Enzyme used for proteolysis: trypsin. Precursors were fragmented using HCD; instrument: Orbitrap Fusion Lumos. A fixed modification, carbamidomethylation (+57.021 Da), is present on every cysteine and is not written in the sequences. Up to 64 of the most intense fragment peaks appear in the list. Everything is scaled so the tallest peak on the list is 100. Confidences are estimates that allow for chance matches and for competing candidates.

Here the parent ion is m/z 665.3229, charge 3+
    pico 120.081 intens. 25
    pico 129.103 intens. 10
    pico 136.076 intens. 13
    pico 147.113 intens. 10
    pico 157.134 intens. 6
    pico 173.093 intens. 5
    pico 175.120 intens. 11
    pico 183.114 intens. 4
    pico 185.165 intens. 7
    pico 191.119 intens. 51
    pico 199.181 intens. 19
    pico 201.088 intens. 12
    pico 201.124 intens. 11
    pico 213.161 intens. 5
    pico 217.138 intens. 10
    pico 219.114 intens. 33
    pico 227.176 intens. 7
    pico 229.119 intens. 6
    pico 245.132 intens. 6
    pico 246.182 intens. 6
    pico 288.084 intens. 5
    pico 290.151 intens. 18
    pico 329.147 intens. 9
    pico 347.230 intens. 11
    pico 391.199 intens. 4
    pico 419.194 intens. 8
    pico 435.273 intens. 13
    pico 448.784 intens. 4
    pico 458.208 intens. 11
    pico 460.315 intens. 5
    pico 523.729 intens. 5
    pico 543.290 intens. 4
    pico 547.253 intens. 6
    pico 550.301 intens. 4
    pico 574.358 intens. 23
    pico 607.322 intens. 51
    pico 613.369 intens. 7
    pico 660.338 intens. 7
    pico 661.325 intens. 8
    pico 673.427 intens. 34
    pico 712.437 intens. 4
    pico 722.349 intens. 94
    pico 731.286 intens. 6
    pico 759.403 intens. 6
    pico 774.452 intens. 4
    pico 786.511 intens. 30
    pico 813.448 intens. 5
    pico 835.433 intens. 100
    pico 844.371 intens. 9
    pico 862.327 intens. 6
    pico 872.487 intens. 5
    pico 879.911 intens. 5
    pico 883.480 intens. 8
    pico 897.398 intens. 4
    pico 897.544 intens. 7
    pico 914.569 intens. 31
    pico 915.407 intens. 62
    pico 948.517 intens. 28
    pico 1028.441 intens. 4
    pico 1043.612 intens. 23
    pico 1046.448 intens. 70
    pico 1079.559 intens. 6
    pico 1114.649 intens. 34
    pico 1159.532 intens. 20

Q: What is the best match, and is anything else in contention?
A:
1. LADKGDDEAMIIDGDFIR 99%

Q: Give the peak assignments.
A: 120.081 Imm-F; 157.134 a(2); 173.093 int(EA-28); 175.120 y(1); 199.181 int(II-28); 201.088 int(EA); 201.124 int(ID-28); 217.138 int(MI-28); 227.176 int(II); 229.119 int(ID); 245.132 int(MI); 288.084 int(GDD); 435.273 y(3); 458.208 b(9)(2+); 523.729 b(10)(2+); 550.301 y(4); 607.322 y(5); 722.349 y(6); 835.433 y(7); 844.371 b(8); 897.398 b(9)-18; 915.407 b(9); 948.517 y(8); 1028.441 b(10)-18; 1046.448 b(10); 1079.559 y(9); 1159.532 b(11)

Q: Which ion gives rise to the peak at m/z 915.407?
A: At m/z 915.407 the ion is b(9), which denotes the first 9 residues (LADKGDDEA), charge 1+.

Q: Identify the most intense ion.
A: mz=835.433; ion=y(7); description=the last 7 residues (IDGDFIR), charge 1+

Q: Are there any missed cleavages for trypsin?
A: After K4; 1 in total.

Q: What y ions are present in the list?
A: y1, y3, y4, y5, y6, y7, y8 and y9.